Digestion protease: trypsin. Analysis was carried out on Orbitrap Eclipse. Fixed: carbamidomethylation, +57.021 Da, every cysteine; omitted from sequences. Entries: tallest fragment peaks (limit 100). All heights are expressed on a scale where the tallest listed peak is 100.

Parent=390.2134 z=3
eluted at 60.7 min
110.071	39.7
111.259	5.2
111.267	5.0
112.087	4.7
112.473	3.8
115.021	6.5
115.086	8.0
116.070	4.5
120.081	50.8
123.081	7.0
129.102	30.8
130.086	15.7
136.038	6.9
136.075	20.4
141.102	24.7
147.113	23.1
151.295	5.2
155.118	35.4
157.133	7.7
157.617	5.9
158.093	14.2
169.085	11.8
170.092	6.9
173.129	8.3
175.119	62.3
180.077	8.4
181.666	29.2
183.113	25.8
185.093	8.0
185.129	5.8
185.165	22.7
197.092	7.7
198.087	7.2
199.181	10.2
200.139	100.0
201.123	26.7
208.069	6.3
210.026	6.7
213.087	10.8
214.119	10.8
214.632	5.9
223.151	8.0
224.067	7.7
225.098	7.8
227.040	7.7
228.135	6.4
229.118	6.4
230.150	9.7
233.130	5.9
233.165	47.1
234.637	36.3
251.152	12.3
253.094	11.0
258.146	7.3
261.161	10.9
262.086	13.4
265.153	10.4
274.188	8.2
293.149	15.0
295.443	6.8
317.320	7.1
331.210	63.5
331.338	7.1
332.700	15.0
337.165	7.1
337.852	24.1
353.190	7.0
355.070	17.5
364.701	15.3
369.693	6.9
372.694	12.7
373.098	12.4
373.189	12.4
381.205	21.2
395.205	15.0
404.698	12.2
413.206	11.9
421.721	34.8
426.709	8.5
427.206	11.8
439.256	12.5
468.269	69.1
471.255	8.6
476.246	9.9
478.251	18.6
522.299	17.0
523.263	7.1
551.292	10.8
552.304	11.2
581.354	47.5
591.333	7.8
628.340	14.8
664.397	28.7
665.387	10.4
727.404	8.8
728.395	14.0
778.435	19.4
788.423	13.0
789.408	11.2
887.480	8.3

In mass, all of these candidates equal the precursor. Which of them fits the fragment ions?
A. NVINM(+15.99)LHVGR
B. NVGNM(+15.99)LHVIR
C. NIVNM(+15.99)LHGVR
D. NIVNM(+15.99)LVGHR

C, that is, NIVNM(+15.99)LHGVR.

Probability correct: 99%
Annotated peaks: immonium H at 110.071, immonium R-17 at 112.087, y1-17 at 158.093, y1 at 175.119, a2 at 200.139, b2 at 228.135, y4^2+ at 234.637, y2 at 274.188, y3 at 331.210, y6-64^2+ at 332.700, y6^2+ at 364.701, y7-17^2+ at 413.206, y7^2+ at 421.721, y8-64^2+ at 439.256, y4 at 468.269, y8^2+ at 471.255, y5 at 581.354, y6 at 728.395, y7-64 at 778.435